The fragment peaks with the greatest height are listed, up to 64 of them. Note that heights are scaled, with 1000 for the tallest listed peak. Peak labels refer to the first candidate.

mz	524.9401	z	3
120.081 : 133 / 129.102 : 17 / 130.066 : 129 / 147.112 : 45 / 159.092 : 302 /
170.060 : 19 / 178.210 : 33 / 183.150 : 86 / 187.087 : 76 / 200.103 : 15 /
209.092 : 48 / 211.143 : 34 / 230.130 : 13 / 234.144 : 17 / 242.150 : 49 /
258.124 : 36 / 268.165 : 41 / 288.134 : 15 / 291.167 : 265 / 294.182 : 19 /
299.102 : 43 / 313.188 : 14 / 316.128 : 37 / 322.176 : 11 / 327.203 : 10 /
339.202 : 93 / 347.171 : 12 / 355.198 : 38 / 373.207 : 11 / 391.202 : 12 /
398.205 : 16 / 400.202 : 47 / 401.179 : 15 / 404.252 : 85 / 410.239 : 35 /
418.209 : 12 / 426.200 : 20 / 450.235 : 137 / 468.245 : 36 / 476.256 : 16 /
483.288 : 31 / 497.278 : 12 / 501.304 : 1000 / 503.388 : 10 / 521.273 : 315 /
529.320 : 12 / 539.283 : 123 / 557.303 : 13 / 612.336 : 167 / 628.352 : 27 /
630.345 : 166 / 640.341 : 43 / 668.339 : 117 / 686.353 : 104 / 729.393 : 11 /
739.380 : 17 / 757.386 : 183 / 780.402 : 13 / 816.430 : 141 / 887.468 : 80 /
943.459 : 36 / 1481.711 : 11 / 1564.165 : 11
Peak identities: 147.112 -> y1 +K | 234.144 -> y2 +S | 291.167 -> y3 +G | 404.252 -> y4 +I | 501.304 -> y5 +P | 630.345 -> y6 +E | 816.430 -> y7 +W | 887.468 -> y8 +A | 468.245 -> b4 | 539.283 -> b5 +A | 686.353 -> b6 +F | 757.386 -> b7 +A | 943.459 -> b8 +W | 129.102 -> y1-H2O | 483.288 -> y5-H2O | 242.150 -> y5-H2O^2 | 612.336 -> y6-H2O | 400.202 -> y7-NH3^2 | 209.092 -> b2-H2O | 322.176 -> b3-H2O | 450.235 -> b4-H2O | 521.273 -> b5-H2O | 668.339 -> b6-H2O | 739.380 -> b7-H2O | 729.393 -> a7 | 183.150 -> internal PI-CO | 200.103 -> internal QA | 211.143 -> internal PI | 230.130 -> internal AW-CO | 258.124 -> internal AW | 268.165 -> internal PIG | 288.134 -> internal WE-CO | 313.188 -> internal IQA | 316.128 -> internal WE | 339.202 -> internal PIQ | 347.171 -> internal QAF | 355.198 -> internal PIGS | 410.239 -> internal PIQA | 418.209 -> internal QAFA | 120.081 -> imm. F | 159.092 -> imm. W
Potential peptides:
- EPIQAFAWEPIGSK: 0.99
Molecular formula: C74H109N17O21
Calculated mass: 1571.7984 Da
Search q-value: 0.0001
Protein: Eukaryotic translation initiation factor 3 subunit B (LOC113494682, A0A7E5VL21)
Residues: 448-461
Protein's organism: Trichoplusia ni
Measured neutral mass: 1571.798 Da
Order taken from the database: E1-Q4

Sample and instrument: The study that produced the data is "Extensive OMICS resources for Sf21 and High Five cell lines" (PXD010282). Organisms in this study: Spodoptera frugiperda and Trichoplusia ni. Recorded for this sample: strain: High Five; material: cells; extract: tryptic peptides, high pH reversed-phase prefractionated; method: MaxQuant Andromeda peak list, HCD FTMS. The digesting enzyme was trypsin. The software merged each recognised isotope cluster into one peak at charge 1.